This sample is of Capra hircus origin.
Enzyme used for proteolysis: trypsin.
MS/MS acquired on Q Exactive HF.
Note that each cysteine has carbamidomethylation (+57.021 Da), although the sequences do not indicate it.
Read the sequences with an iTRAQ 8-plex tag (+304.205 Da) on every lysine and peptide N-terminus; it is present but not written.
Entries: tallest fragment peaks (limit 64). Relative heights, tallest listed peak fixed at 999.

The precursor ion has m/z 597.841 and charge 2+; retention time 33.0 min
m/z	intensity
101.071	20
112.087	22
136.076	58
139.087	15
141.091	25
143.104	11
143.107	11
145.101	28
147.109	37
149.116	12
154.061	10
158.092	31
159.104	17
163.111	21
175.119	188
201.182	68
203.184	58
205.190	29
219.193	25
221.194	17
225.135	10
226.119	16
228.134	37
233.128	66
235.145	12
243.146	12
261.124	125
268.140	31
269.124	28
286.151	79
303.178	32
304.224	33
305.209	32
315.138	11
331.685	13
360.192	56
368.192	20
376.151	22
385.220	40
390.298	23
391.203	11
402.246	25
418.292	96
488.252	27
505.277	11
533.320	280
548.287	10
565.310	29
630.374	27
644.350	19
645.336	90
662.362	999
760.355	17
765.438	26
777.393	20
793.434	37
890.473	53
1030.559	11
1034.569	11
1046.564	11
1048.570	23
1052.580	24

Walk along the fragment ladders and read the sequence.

In neutral form, the 2+ precursor at m/z 597.841 has a mass of 1193.667 Da.

y ions read from the C-terminal end; the starting point is water plus a proton (19.018):
y1 175.119: +156.101 = R
y2 303.178: +128.059 = Q
y3 402.246: +99.068 = V
y4 565.310: +163.064 = Y
y5 662.362: +97.052 = P
y6 777.393: +115.031 = D
Gap between the last y ion and the whole peptide (MH+): 417.28 = L/I with the terminal +304.21

Start at 1.007 (a proton) and follow the b series from the N-terminus:
b1 418.292: +417.285 = L/I with the terminal +304.21
b2 533.320: +115.028 = D
b3 630.374: +97.054 = P
b4 793.434: +163.060 = Y
Spacing between the final b ion and MH+ minus water: 383.23 = an open gap

For the matched peptide, LDPYVQR, the calculated mass is 1193.671 Da. The mass differences alone cannot distinguish L from I.

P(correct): 99%
Peak assignments:
ion	m/z
imm Q	101.071
imm R-NH3	112.087
imm Y	136.076
y1-NH3	158.092
y1	175.119
int VQ	228.134
int PY-CO	233.128
int PY	261.124
y2-NH3	286.151
y2	303.178
y5(2+)	331.685
int PYV	360.192
int DPY	376.151
y3-NH3	385.220
a1	390.298
y3	402.246
b1	418.292
int PYVQ	488.252
b2	533.320
y4-NH3	548.287
y4	565.310
b3	630.374
y5-NH3	645.336
y5	662.362
y6-NH3	760.355
y6	777.393
b4	793.434